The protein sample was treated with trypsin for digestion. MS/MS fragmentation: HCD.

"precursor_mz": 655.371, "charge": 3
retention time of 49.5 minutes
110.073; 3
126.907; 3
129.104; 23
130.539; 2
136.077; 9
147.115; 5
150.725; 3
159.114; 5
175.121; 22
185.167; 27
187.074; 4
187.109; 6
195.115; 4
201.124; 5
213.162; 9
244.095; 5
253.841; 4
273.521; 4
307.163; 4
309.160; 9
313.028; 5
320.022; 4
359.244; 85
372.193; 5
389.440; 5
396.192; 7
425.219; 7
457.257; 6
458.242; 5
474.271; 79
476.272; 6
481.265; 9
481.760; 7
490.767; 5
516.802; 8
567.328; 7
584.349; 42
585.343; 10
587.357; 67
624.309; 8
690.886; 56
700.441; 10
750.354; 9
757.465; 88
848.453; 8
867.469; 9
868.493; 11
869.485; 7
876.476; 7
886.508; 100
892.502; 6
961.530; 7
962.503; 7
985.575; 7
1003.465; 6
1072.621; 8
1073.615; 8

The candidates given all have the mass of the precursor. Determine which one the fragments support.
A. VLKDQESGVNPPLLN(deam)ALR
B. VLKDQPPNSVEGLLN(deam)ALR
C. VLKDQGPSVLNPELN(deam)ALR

(B)
Ion matches (b and y): 9 for A, 13 for B and 8 for C.

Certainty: secure, 99%
Peak labels:
159.11 → internal SV-CO
175.12 → y(1)+
185.17 → a(2)+
187.07 → internal EG
187.11 → internal SV
195.12 → internal PP
213.16 → b(2)+
244.10 → internal DQ
309.16 → internal PPN
359.24 → y(3)+
372.19 → internal KDQ
396.19 → internal PPNS
474.27 → y(4)+
481.27 → b(9)-H2O++
481.76 → b(9)-NH3++
584.35 → b(5)+
587.36 → y(5)+
624.31 → internal PPNSVE
690.89 → y(13)++
700.44 → y(6)+
757.47 → y(7)+
867.47 → y(16)-H2O++
868.49 → y(8)-H2O+
869.49 → y(8)-NH3+
876.48 → y(16)++
886.51 → y(8)+
892.50 → b(8)+
962.50 → b(9)-NH3+
985.58 → y(9)+